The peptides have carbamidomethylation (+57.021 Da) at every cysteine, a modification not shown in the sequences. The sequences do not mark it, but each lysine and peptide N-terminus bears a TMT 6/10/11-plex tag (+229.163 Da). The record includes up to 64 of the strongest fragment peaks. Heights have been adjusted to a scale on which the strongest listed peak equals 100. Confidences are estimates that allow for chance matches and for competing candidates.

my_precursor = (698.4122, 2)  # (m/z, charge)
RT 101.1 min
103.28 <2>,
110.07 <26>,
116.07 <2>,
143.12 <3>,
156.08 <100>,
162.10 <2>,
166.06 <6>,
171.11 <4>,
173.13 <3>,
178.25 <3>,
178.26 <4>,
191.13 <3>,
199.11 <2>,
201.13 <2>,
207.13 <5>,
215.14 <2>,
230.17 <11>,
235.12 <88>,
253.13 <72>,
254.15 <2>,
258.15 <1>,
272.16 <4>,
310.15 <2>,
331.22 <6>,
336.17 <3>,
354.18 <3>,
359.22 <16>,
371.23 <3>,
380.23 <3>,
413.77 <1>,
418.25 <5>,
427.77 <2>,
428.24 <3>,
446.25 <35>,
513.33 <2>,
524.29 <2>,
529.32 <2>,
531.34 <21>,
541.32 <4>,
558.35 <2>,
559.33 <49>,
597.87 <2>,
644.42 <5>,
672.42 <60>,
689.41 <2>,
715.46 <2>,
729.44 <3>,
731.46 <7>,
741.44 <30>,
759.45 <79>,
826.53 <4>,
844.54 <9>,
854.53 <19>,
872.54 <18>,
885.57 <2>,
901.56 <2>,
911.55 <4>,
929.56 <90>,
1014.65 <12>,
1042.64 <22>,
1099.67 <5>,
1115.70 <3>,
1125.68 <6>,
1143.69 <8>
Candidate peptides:
1. ESILSIGLTPH (99%)
Modifications: only the fixed ones | Monoisotopic mass: 1394.7972 Da | Precursor mass error: +9.0 ppm | Matched intensity: 93% | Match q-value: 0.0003 | Protein's organism: Desulfitobacterium hafniense
Fragment assignments:
- immonium H, 110.07
- int(IG-CO), 143.12
- y1, 156.08
- int(IG), 171.11
- int(SI-CO), 173.13
- int(TP), 199.11
- int(SI), 201.13
- int(LT), 215.14
- whole tag, 230.17
- y2-H2O, 235.12
- y2, 253.13
- int(GLT-H2O), 254.15
- int(SIG), 258.15
- int(GLT), 272.16
- a1, 331.22
- y3-H2O, 336.17
- y3, 354.18
- b1, 359.22
- a2, 418.25
- b2-H2O, 428.24
- b2, 446.25
- y5, 524.29
- a3, 531.34
- b3-H2O, 541.32
- b3, 559.33
- a4, 644.42
- b4, 672.42
- precursor-H2O++, 689.41
- a5, 731.46
- b5-H2O, 741.44
- b5, 759.45
- a6, 844.54
- b6-H2O, 854.53
- b6, 872.54
- a7, 901.56
- b7-H2O, 911.55
- b7, 929.56
- a8, 1014.65
- b8, 1042.64
- a9, 1115.70
- b9-H2O, 1125.68
- b9, 1143.69

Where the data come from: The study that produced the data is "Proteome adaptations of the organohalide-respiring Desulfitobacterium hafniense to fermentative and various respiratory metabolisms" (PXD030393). The sample analysed here came from Desulfitobacterium hafniense DCB-2. Sample details: strain: DCB-2; material: cells; extract: OFF-Gel peptide fraction; fraction: 05. The digestion used trypsin. Recorded with HCD fragmentation (instrument: Orbitrap Fusion Lumos).